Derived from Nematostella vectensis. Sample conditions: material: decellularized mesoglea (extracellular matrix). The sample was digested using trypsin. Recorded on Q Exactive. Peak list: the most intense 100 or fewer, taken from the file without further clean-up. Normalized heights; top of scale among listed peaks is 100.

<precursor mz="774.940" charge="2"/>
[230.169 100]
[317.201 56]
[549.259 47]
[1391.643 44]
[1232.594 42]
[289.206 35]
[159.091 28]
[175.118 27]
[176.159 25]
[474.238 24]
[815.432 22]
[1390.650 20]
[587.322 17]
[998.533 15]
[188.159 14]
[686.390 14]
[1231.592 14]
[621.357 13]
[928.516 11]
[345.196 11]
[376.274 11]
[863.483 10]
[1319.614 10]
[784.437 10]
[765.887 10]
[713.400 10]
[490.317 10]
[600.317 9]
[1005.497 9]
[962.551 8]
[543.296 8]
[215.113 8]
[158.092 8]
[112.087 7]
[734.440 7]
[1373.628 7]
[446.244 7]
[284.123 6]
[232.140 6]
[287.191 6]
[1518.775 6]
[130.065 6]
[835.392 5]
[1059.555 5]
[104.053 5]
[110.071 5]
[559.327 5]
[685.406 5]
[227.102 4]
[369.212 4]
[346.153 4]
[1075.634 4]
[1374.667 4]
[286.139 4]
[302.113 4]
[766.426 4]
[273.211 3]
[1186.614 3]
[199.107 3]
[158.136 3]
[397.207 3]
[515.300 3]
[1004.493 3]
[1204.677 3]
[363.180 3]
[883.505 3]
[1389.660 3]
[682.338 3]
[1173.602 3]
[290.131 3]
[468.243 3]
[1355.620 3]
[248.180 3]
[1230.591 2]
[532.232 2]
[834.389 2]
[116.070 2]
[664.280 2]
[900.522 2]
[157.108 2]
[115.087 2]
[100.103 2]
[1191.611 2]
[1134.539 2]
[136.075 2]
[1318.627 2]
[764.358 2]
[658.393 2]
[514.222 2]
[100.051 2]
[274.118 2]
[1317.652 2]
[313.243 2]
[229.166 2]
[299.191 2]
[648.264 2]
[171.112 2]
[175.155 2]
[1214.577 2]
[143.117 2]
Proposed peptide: (tmt)-DEIVEIMNK(tmt)
Estimated confidence: 99%
PTMs: a TMT 6/10/11-plex tag on the N-terminus and a TMT 6/10/11-plex tag on K9
Protein: Phosphoinositide phospholipase C (NEMVEDRAFT_v1g114299, A7SDH9)
Protein positions: 124-132
Organism: Nematostella vectensis
Order not shown by the fragments: none
Labelled peaks:
intact tag: 230.169
a1: 317.201
b2: 474.238
b5: 815.432
b3: 587.322
b4: 686.390
y3: 621.357
b6: 928.516
b1: 345.196
y1: 376.274
y5: 863.483
y2: 490.317
y6: 962.551
y4: 734.440
a2: 446.244
b7: 1059.555
M immonium: 104.053
a3: 559.327
y7: 1075.634
parent-NH3²⁺: 766.426
y8: 1204.677
b8: 1173.602
a6: 900.522
a4: 658.393